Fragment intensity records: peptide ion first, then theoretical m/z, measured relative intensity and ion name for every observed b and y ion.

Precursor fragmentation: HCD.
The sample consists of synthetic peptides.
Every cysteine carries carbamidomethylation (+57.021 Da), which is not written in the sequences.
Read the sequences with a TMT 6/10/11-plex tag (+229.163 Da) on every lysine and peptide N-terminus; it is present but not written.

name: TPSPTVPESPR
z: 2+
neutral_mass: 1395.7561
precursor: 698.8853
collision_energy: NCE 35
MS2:
175.119 [12] y1;
272.172 [15] y2;
331.218 [100] b1;
359.204 [37] y3;
441.738 [5] y8 2+;
515.303 [14] b3;
585.299 [32] y5;
684.367 [12] y6;
713.403 [18] b5;
812.472 [25] b6;
882.468 [18] y8;
969.500 [7] y9;
1038.567 [5] b8;
1066.553 [74] y10;
1125.599 [3] b9;
1222.652 [3] b10

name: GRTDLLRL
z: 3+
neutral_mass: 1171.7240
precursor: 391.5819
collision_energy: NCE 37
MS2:
132.102 [4] y1;
222.150 [9] b2 2+;
272.674 [4] b3 2+;
287.192 [10] b1;
288.203 [28] y2;
330.187 [100] b4 2+;
386.729 [18] b5 2+;
401.287 [62] y3;
443.271 [11] b6 2+;
443.777 [6] y7 2+;
514.371 [24] y4;
629.398 [12] y5;
659.367 [4] b4;
730.446 [9] y6;
772.451 [3] b5;
885.536 [1] b6

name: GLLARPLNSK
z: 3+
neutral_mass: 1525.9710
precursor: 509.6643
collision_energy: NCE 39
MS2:
287.192 [27] b1;
370.753 [100] b5 2+;
376.276 [39] y1;
394.247 [27] y5 2+;
400.276 [70] b2;
463.308 [61] y2;
472.298 [6] y6 2+;
475.821 [3] b7 2+;
507.816 [12] y7 2+;
513.360 [97] b3;
532.843 [9] b8 2+;
564.359 [15] y8 2+;
576.359 [9] b9 2+;
577.351 [79] y3;
584.397 [36] b4;
620.901 [9] y9 2+;
690.435 [21] y4;
787.488 [61] y5

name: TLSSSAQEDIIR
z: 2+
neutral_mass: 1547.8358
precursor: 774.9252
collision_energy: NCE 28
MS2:
175.119 [49] y1;
331.218 [41] b1;
401.287 [96] y3;
444.302 [26] b2;
516.314 [33] y4;
618.366 [19] b4;
705.398 [14] b5;
776.435 [14] b6;
904.494 [18] b7;
931.484 [14] y8;
1018.516 [20] y9;
1033.536 [22] b8;
1105.548 [34] y10;
1148.563 [100] b9;
1218.632 [32] y11;
1261.647 [23] b10

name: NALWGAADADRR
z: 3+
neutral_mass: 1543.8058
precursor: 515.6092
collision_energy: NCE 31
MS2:
166.114 [100] y2 2+;
175.119 [15] y1;
223.627 [3] y3 2+;
259.146 [50] y4 2+;
316.659 [4] y5 2+;
331.220 [7] y2;
344.213 [3] b1;
352.178 [5] y6 2+;
387.696 [4] y7 2+;
415.250 [17] b2;
416.207 [5] y8 2+;
446.247 [1] y3;
509.247 [5] y9 2+;
517.284 [4] y4;
528.334 [36] b3;
565.789 [2] y10 2+;
601.307 [3] y11 2+;
632.311 [3] y5;
685.854 [10] b11 2+;
703.348 [3] y6;
714.414 [9] b4;
771.435 [17] b5;
774.385 [1] y7;
831.407 [3] y8;
842.472 [9] b6;
913.509 [3] b7;
1028.536 [19] b8;
1214.600 [32] b10

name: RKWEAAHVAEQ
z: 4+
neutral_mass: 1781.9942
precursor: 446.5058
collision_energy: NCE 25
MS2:
147.076 [13] y1;
276.119 [3] y2;
400.913 [2] b6 3+;
446.600 [100] b7 3+;
479.622 [37] b8 3+;
503.301 [47] b9 3+;
546.316 [66] b10 3+;
600.866 [10] b6 2+;
669.396 [27] b7 2+;
718.930 [1] b8 2+

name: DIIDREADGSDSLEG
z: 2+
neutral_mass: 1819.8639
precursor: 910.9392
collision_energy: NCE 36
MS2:
205.082 [4] y2;
345.197 [32] b1;
458.281 [13] b2;
521.790 [3] b7 2+;
571.365 [14] b3;
579.304 [94] b8 2+;
607.814 [3] b9 2+;
651.330 [6] b10 2+;
686.392 [30] b4;
708.844 [100] b11 2+;
752.360 [35] b12 2+;
808.902 [12] b13 2+;
842.493 [2] b5;
873.423 [21] b14 2+;
971.536 [1] b6;
1135.486 [15] y11;
1157.600 [6] b8;
1250.513 [3] y12;
1363.597 [2] y13;
1416.680 [5] b11;
1476.681 [5] y14;
1503.712 [2] b12

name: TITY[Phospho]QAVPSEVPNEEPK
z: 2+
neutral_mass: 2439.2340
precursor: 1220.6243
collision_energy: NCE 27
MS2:
331.218 [5] b1;
376.276 [4] y1;
444.302 [13] b2;
473.328 [45] y2;
545.350 [5] b3;
602.371 [10] y3;
731.414 [3] y4;
788.379 [5] b4;
916.438 [7] b5;
942.509 [44] y6;
987.475 [19] b6;
1041.578 [9] y7;
1086.543 [100] b7;
1354.705 [65] y10;
1399.671 [5] b10;
1453.774 [5] y11;
1498.739 [16] b11;
1652.869 [3] y13;
1967.920 [3] b15

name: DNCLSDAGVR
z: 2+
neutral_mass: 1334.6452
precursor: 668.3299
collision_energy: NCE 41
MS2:
175.119 [38] y1;
274.187 [2] y2;
331.209 [4] y3;
345.197 [19] b1;
402.246 [100] y4;
459.240 [8] b2;
517.273 [4] y5;
604.305 [5] y6;
619.271 [25] b3;
717.389 [4] y7;
732.355 [12] b4;
819.387 [7] b5;
877.420 [5] y8;
934.414 [43] b6;
991.463 [22] y9;
1005.451 [8] b7;
1062.472 [17] b8;
1161.541 [5] b9